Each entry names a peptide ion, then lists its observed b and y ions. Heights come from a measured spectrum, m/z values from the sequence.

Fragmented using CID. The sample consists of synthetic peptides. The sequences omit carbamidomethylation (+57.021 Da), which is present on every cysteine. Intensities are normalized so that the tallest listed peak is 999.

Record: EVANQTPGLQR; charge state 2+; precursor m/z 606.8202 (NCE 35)
570.336 / 999 <y5>
671.383 / 433 <y6>
492.765 / 171 <y9²⁺>
643.305 / 130 <b6>
799.442 / 117 <y7>
542.257 / 98 <b5>
542.299 / 98 <y10²⁺>
984.522 / 92 <y9>
913.485 / 87 <y8>
303.178 / 82 <y2>
473.283 / 43 <y4>
457.246 / 43 <y8²⁺>
414.198 / 27 <b4>
416.262 / 22 <y3>
229.118 / 21 <b2>
1038.521 / 21 <b10>
910.463 / 20 <b9>
300.155 / 15 <b3>
400.225 / 12 <y7²⁺>
175.119 / 10 <y1>
285.672 / 7 <y5²⁺>
740.357 / 4 <b7>
797.379 / 3 <b8>
336.195 / 1 <y6²⁺>
1083.591 / 1 <y10>

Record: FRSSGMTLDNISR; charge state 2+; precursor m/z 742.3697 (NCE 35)
995.461 / 999 <b9>
489.278 / 944 <y4>
1180.563 / 289 <y11>
818.437 / 110 <y7>
1093.531 / 94 <y10>
1006.499 / 83 <y9>
604.305 / 78 <y5>
1109.504 / 75 <b10>
717.389 / 74 <y6>
1222.589 / 70 <b11>
880.435 / 63 <b8>
1309.620 / 62 <b12>
611.798 / 61 <b11²⁺>
304.177 / 58 <b2>
949.477 / 50 <y8>
666.303 / 48 <b6>
668.836 / 43 <y12²⁺>
555.256 / 35 <b10²⁺>
498.234 / 35 <b9²⁺>
262.151 / 33 <y2>
767.350 / 32 <b7>
375.235 / 32 <y3>
359.198 / 27 <y6²⁺>
440.721 / 26 <b8²⁺>
535.262 / 26 <b5>
478.241 / 24 <b4>
655.314 / 20 <b12²⁺>
391.209 / 13 <b3>
547.269 / 11 <y10²⁺>
384.179 / 7 <b7²⁺>
475.242 / 5 <y8²⁺>
333.655 / 4 <b6²⁺>
590.785 / 1 <y11²⁺>

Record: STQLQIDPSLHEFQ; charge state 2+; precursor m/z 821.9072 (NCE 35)
857.415 / 999 <y7>
972.442 / 986 <y8>
727.867 / 827 <y12²⁺>
748.873 / 669 <b13²⁺>
1085.526 / 563 <y9>
786.399 / 471 <b7>
671.372 / 438 <b6>
1496.738 / 305 <b13>
1213.585 / 222 <y10>
430.230 / 206 <b4>
558.288 / 185 <b5>
560.246 / 168 <y4>
675.338 / 162 <b12²⁺>
673.330 / 155 <y5>
1326.669 / 141 <y11>
970.484 / 131 <b9>
1083.568 / 94 <b10>
760.362 / 78 <y6>
663.838 / 65 <y11²⁺>
778.391 / 63 <y13²⁺>
317.146 / 61 <b3>
1349.670 / 61 <b12>
543.267 / 45 <y9²⁺>
294.145 / 45 <y2>
610.817 / 29 <b11²⁺>
1220.627 / 18 <b11>
429.211 / 13 <y7²⁺>
883.452 / 11 <b8>
1454.727 / 7 <y12>
423.187 / 5 <y3>

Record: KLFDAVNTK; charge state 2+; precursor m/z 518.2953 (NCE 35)
794.404 / 999 <y7>
907.488 / 779 <y8>
532.309 / 360 <y5>
504.282 / 249 <b4>
647.336 / 204 <y6>
362.203 / 94 <y3>
889.478 / 90 <b8>
242.186 / 83 <b2>
674.387 / 80 <b6>
461.272 / 65 <y4>
389.255 / 52 <b3>
248.160 / 44 <y2>
788.430 / 40 <b7>
575.319 / 31 <b5>
231.140 / 28 <y4²⁺>
445.243 / 13 <b8²⁺>
454.248 / 8 <y8²⁺>
397.706 / 6 <y7²⁺>
147.113 / 4 <y1>
394.719 / 1 <b7²⁺>
266.658 / 1 <y5²⁺>

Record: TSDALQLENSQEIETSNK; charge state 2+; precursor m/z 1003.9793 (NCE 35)
1278.581 / 999 <y11>
1391.665 / 930 <y12>
578.278 / 741 <y5>
1149.538 / 739 <y10>
1519.724 / 409 <y13>
1035.495 / 408 <y9>
449.235 / 388 <y4>
691.362 / 384 <y6>
1429.681 / 376 <b13>
972.463 / 348 <b9>
729.378 / 344 <b7>
1558.723 / 315 <b14>
858.420 / 313 <b8>
820.405 / 307 <y7>
616.294 / 217 <b6>
948.463 / 216 <y8>
1316.596 / 214 <b12>
1059.495 / 144 <b10>
1187.554 / 131 <b11>
348.188 / 130 <y3>
488.235 / 114 <b5>
1659.771 / 103 <b15>
816.907 / 102 <y14²⁺>
852.426 / 83 <y15²⁺>
1632.807 / 59 <y14>
375.151 / 57 <b4>
760.365 / 53 <y13²⁺>
1746.803 / 52 <b16>
1703.845 / 33 <y15>
575.273 / 30 <y10²⁺>
518.251 / 11 <y9²⁺>
304.114 / 10 <b3>
696.336 / 4 <y12²⁺>